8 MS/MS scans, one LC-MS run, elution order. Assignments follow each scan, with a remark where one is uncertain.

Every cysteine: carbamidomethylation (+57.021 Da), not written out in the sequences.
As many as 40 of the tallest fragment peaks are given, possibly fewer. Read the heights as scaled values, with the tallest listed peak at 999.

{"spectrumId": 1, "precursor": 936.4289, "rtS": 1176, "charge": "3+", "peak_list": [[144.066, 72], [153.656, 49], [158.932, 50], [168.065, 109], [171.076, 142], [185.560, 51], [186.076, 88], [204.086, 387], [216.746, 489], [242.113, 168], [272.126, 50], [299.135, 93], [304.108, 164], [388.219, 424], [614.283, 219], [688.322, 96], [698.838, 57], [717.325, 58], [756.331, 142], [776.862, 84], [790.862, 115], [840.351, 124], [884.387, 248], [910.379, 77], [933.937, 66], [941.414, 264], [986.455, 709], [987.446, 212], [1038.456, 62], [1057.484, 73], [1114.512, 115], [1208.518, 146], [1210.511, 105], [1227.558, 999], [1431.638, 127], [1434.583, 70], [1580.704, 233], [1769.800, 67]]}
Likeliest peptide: GGP[+15.9949]GERGEQGPP[+15.9949]GPAGFP[+15.9949]GAP[+15.9949]GQNGEP[+15.9949]GAK
How sure: 35%
Labelled peaks: 1227.558 = y13 | 986.455 = y10 | 388.219 = y4 | 941.414 = b10 | 884.387 = b9 | 1580.704 = b17 | 614.283 = y13++ | 987.446 = b22-H2O++ | 242.113 = int(P[+15.9949]GA) | 1208.518 = b13 | 171.076 = int(GP[+15.9949]) | 756.331 = b8 | 1431.638 = y15 | 790.862 = b17++ | 1114.512 = y12 | 1210.511 = b26++ | 688.322 = y7 | 299.135 = int(P[+15.9949]GQ) | 1057.484 = y11 | 1769.800 = y19 | 933.937 = y20++ | 1038.456 = b11 | 717.325 = b16++

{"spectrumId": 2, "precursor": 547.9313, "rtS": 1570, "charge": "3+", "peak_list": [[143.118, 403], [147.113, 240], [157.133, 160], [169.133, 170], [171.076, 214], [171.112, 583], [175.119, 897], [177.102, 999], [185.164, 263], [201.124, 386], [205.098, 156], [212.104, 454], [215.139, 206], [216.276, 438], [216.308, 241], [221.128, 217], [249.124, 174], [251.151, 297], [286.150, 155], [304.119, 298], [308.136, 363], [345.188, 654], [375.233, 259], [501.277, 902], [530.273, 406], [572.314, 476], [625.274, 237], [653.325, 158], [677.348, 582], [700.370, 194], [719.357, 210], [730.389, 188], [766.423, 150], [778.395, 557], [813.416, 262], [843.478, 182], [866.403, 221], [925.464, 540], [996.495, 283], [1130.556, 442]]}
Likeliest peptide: GFP[+15.9949]GHP[+15.9949]GFP[+15.9949]GAAGVP[+15.9949]GR
How sure: 70%
Labelled peaks: 177.102 = a2 | 501.277 = y5 | 175.119 = y1 | 345.188 = y3 | 572.314 = y6 | 1130.556 = y12 | 308.136 = int(P[+15.9949]GH) | 813.416 = y9 | 625.274 = b6 | 719.357 = y15++ | 700.370 = y8 | 205.098 = b2

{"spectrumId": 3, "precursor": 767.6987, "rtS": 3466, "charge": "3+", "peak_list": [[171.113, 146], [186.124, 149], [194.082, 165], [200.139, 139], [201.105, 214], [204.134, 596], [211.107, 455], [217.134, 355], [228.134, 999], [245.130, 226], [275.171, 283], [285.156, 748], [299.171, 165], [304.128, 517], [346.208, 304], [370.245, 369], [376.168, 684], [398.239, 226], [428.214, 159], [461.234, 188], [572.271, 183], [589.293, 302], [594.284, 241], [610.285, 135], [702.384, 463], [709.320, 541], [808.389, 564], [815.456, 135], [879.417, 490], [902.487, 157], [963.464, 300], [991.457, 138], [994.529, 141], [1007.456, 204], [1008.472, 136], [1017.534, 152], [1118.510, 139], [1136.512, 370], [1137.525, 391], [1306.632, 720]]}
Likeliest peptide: no peptide assigned

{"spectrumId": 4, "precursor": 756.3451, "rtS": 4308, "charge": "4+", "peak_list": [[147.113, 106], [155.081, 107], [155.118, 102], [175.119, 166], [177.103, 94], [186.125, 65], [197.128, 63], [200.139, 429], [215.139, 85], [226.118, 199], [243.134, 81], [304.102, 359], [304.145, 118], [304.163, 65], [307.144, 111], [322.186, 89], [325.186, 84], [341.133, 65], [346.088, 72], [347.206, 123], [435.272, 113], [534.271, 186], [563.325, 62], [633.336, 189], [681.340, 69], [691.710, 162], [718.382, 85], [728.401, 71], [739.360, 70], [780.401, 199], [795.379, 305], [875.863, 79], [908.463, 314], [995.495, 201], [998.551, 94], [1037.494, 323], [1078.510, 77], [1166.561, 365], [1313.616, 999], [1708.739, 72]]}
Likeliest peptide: SMQYHCNSGKEEGLELYSQFVNLCK via the M+1 peak
How sure: 90%
Intensity explained: 21%
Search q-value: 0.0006
Order taken from the database: S1-E15, L16-Y17, N22-L23
Labelled peaks: 908.463 = y7 | 995.495 = y8 | 780.401 = y6 | 633.336 = y5 | 534.271 = y4 | 307.144 = y2 | 147.113 = y1 | 875.863 = b15++

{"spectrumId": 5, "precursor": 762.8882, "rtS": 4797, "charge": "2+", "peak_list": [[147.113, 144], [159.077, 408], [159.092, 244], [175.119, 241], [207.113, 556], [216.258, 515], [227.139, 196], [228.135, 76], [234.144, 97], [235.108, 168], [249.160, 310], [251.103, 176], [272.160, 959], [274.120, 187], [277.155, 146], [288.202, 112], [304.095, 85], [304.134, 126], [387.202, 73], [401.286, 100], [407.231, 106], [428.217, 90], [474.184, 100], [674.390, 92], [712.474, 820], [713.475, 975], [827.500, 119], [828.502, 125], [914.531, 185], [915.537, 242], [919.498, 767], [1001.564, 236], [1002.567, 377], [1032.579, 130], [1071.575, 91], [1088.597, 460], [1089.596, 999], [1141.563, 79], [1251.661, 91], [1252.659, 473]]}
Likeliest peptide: SMSWLPNGYVTLR via the M+1 peak
How sure: 75%
Labelled peaks: 919.498 = y8 | 159.092 = imm(W) | 175.119 = y1 | 1032.579 = y9 | 288.202 = y2 | 474.184 = b4-H2O

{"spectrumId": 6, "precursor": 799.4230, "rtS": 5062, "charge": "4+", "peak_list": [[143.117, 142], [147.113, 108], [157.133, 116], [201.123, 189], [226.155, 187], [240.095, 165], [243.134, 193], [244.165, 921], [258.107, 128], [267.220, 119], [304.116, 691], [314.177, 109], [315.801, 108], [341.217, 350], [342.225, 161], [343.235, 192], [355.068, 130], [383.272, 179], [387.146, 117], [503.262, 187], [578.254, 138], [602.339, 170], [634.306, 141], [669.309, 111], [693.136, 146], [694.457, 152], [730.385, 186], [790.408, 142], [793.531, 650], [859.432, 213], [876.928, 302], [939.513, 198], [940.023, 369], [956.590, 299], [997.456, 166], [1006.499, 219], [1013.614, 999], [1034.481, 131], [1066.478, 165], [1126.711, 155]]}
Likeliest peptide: IIRPLTVYGLEDAPGGHGEVLFEQVCVPK via the M+1 peak
How sure: 99%
Intensity explained: 62%
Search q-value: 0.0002
Order taken from the database: I1-R3, P4-T6, E11-A13, P14-L21
Labelled peaks: 1013.614 = b9 | 244.165 = y2 | 793.531 = b7 | 876.928 = y16++ | 956.590 = b8 | 1006.499 = y8 | 859.432 = y7 | 243.134 = int(LE) | 343.235 = y3 | 201.123 = int(TV) | 226.155 = y2-H2O | 503.262 = y4 | 730.385 = y6 | 383.272 = b3 | 602.339 = y5 | 240.095 = int(EQ-H2O) | 1126.711 = b10 | 694.457 = b6 | 1034.481 = y19++ | 258.107 = int(EQ) | 147.113 = y1

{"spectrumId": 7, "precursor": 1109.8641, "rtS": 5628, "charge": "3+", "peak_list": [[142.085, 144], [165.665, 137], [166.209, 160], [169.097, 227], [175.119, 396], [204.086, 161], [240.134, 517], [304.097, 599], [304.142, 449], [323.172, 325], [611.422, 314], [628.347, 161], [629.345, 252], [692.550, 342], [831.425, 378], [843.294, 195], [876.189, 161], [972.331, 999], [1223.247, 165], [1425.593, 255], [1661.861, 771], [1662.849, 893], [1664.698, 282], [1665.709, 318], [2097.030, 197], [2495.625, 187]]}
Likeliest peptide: DCGAHCAAEPGVSLPAAPGPDSGPGAWEPLLLR via the M+2 peak
How sure: 60%
Labelled peaks: 972.331 = b9 | 1661.861 = y16 | 240.134 = int(PAA) | 175.119 = y1 | 831.425 = y16++ | 323.172 = int(APGP) | 1665.709 = b17 isotope | 611.422 = y5 | 1664.698 = b17 | 1425.593 = b14 | 843.294 = b8

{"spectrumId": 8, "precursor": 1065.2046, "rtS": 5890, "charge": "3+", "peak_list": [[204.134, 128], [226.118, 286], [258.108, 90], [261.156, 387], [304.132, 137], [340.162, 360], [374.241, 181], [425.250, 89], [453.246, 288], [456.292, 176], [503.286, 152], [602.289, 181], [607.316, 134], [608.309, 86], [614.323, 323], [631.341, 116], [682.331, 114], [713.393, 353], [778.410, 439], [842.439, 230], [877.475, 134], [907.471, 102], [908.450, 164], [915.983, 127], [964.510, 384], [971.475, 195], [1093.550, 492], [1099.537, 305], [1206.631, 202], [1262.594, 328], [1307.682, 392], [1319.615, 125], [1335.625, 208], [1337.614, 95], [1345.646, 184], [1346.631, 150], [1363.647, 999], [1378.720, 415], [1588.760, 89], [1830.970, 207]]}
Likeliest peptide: unassigned

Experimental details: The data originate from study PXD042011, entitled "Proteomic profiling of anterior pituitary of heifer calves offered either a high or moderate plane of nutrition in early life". Sample source (organism): Bos taurus. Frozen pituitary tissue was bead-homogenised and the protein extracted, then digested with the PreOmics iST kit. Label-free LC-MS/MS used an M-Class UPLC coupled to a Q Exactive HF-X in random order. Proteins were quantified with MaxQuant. Experimental condition: material: anterior pituitary; time: 21 weeks of age. Digestion of the proteins employed trypsin. The technique used to fragment the peptides was HCD.